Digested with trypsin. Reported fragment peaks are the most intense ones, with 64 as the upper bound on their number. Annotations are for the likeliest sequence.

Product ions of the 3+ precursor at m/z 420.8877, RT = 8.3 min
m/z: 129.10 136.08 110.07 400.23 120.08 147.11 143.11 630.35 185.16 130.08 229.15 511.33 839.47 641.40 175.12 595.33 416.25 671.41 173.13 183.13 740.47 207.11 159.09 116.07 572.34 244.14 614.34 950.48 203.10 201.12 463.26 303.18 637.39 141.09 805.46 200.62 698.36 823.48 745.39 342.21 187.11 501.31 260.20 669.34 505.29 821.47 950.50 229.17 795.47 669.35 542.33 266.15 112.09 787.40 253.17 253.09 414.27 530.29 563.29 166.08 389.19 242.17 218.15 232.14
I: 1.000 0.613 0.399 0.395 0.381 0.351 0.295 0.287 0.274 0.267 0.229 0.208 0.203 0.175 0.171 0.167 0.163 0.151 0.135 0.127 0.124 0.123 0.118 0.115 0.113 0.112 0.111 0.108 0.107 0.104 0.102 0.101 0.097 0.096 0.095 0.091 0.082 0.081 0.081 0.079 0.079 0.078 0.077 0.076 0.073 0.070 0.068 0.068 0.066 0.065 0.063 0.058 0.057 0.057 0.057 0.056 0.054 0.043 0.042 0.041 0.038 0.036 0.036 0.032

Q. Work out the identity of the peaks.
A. 175.12 (y(1) +R), 232.14 (y(2) +G), 400.23 (y(4) +PA), 200.62 (y(4)++), 563.29 (y(5) +Y), 698.36 (b(6)), 110.07 (immonium H), 120.08 (immonium F), 136.08 (immonium Y)

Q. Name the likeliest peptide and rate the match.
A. KHGIDFYPAGR (confidence 99%)

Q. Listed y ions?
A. y1, y2, y4 and y5.